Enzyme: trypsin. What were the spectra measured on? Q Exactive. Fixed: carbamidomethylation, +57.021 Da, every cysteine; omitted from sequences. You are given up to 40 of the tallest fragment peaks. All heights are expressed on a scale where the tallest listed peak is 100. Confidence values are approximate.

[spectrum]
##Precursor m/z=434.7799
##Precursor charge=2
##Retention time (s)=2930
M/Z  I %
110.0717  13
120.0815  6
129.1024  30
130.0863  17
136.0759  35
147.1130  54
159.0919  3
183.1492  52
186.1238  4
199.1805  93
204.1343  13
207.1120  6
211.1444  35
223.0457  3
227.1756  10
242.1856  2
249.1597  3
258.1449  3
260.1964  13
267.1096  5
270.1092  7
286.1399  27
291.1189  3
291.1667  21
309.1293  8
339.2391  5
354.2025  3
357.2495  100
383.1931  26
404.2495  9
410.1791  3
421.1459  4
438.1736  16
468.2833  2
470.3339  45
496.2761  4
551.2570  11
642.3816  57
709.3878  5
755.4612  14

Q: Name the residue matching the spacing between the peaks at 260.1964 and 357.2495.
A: Peak-to-peak difference 97.0531; matches proline (P), residue mass 97.0528.

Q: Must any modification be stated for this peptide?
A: No, none.

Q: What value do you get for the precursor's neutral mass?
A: From (m/z − 1.00728) × 2 we get 867.545 Da.

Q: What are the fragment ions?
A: 129.1024: y1-H2O; 130.0863: y1-NH3; 147.1130: y1; 183.1492: int LP-CO; 199.1805: a2; 211.1444: int LP; 227.1756: b2; 242.1856: y2-H2O; 260.1964: y2; 286.1399: int IGD; 339.2391: y3-H2O; 357.2495: y3; 383.1931: int GDLP; 470.3339: y4; 642.3816: y6; 755.4612: y7

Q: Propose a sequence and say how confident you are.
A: LIGDLPIK (probable, 90%) / IIGDLPIK (outside chance, 10%)
Probable second peptide in the scan: NGHEILAYLSGK [z=3] - 204.1343: y2; 291.1667: y3; 309.1293: b3; 404.2495: y4; 438.1736: b4; 551.2570: b5